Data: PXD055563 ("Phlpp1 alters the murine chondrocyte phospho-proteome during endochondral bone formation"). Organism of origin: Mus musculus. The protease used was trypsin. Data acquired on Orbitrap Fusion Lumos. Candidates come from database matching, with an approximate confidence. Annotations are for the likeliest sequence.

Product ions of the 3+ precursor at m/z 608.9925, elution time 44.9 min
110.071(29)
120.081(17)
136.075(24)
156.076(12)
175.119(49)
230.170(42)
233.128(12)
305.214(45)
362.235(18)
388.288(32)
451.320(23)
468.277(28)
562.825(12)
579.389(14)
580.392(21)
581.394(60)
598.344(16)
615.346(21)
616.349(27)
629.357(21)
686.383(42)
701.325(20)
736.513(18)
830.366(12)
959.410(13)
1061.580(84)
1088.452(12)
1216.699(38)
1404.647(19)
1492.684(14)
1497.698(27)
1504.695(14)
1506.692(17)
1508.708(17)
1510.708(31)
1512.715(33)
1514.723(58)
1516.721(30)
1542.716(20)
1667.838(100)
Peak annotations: y1 = 175.12; y5 = 701.33; y6 = 830.37; y7 = 959.41; y8 = 1088.45; b4(2+) = 562.83; b5(2+) = 598.34; imm Y = 136.08; intact tag = 305.21
Best match: [+304.2071]-K[+304.2071]EEEAYYER
Chance of being right: 90%
Modified residues: a TMTpro tag on the N-terminus and a TMTpro tag on K1
Theoretical neutral mass: 1823.9551 Da
Backbone bonds with an ion: 6 of 8
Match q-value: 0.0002
Protein: Pre-mRNA-splicing factor 18 (Prpf18, Q8BM39)
Species: Mus musculus
Precursor neutral mass: 1823.956 Da
Residues the ladder does not order: Y6-E8